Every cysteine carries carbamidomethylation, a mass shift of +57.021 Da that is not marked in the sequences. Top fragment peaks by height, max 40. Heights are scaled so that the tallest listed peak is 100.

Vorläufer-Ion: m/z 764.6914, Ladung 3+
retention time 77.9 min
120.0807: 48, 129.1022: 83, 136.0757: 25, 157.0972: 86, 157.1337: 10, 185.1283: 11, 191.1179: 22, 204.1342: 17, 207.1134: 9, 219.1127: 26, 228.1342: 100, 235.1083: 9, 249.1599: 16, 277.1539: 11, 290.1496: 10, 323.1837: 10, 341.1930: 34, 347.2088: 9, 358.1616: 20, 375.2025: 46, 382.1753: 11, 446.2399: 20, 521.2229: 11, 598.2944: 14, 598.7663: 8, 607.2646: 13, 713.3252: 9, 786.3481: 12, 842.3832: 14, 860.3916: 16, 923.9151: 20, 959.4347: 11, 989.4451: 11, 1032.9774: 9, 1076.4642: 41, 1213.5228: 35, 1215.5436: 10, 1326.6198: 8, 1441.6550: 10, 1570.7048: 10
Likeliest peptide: (+43.01)-LAFAYLEDLHSEFDEQHGK (confidence 99%)
Theoretical neutral mass: 2291.0495 Da
Error: +1.3 ppm
Species: Homo sapiens
Neutral mass: 2291.052 Da
Order not fixed by the main ion series: L6-L9, S11-E12, E15-Q16, G18-K19
Labelled peaks: 120.0807 immonium F, 129.1022 a1, 136.0757 immonium Y, 157.0972 b1, 191.1179 internal AF-CO, 204.1342 y2, 207.1134 internal AY-CO, 219.1127 internal AF, 228.1342 b2, 235.1083 internal AY, 249.1599 internal YL-CO, 277.1539 internal YL, 290.1496 internal AFA, 323.1837 y3-H2O, 341.1930 y3, 347.2088 a3, 358.1616 internal LED, 375.2025 b3, 382.1753 internal FAY, 446.2399 b4, 521.2229 internal YLED, 598.2944 y5, 607.2646 y10 2+, 713.3252 y6, 842.3832 y14 2+, 860.3916 y7, 923.9151 y15 2+, 959.4347 y16 2+, 1032.9774 y17 2+, 1076.4642 y9, 1213.5228 y10

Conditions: The specimen is from Homo sapiens. Sample conditions: clinical group: histologically normal; time: adult; material: monocytes; extract: basic reversed-phase peptide fractionation; method: basic reversed-phase fractionation, LTQ Orbitrap Elite; fraction: 15. Enzyme: trypsin. Fragmentation method: HCD.